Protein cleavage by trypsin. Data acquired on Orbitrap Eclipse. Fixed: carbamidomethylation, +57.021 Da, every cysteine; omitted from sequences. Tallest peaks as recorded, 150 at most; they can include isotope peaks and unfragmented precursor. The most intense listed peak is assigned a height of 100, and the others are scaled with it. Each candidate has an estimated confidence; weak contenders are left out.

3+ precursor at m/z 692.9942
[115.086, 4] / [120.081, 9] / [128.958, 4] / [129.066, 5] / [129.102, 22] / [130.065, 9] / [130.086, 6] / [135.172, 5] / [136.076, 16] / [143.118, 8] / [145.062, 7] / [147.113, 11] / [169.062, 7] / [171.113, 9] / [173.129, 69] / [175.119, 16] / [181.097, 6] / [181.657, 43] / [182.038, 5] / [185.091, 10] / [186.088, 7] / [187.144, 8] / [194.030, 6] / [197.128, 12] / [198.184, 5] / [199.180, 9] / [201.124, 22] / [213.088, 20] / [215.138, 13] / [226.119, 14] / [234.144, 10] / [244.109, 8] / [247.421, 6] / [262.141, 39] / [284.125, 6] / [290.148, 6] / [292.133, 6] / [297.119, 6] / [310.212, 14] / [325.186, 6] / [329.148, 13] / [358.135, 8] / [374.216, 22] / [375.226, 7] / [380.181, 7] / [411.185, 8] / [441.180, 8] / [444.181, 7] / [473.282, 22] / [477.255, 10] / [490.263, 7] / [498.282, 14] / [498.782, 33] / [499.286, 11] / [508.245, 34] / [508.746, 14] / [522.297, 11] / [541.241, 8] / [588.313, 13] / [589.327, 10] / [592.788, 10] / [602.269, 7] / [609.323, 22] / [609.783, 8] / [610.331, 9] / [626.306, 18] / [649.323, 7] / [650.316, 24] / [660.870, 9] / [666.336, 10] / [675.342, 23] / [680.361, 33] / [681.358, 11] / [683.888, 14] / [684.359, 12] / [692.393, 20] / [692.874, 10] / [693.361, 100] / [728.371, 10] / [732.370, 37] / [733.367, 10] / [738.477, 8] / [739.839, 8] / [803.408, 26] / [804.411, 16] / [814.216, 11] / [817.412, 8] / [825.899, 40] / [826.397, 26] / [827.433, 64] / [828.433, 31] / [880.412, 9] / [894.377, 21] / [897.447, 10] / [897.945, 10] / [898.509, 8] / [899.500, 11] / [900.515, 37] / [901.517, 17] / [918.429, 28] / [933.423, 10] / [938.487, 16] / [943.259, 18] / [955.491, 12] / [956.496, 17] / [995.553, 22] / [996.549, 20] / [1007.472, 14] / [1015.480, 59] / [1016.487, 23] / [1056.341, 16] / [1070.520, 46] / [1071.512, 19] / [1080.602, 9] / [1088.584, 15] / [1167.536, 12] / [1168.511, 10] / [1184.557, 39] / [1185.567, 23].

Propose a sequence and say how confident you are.
GWGSTMVLTEPDAGSDVGAAR
How sure: 0.99
Other possibilities: none in contention

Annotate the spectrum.
175.12 = y1 +R; 374.22 = y4 +GAA; 473.28 = y5 +V; 588.31 = y6 +D; 675.34 = y7 +S; 732.37 = y8 +G; 803.41 = y9 +A; 918.43 = y10 +D; 1015.48 = y11 +P; 508.25 = y11(2+); 244.11 = b2 +GW; 880.41 = y18-NH3(2+); 508.75 = y11(2+) M+1; 733.37 = y8 M+1; 804.41 = y9 M+1; 1016.49 = y11 M+1
Another precursor seems to contribute: GHVFNALGDCLDEPGYGEK, 3+, precursor 693.31. Ions: 147.11 = y1; 626.31 = b6; 650.32 = y6; 1007.47 = y9; 1184.56 = b11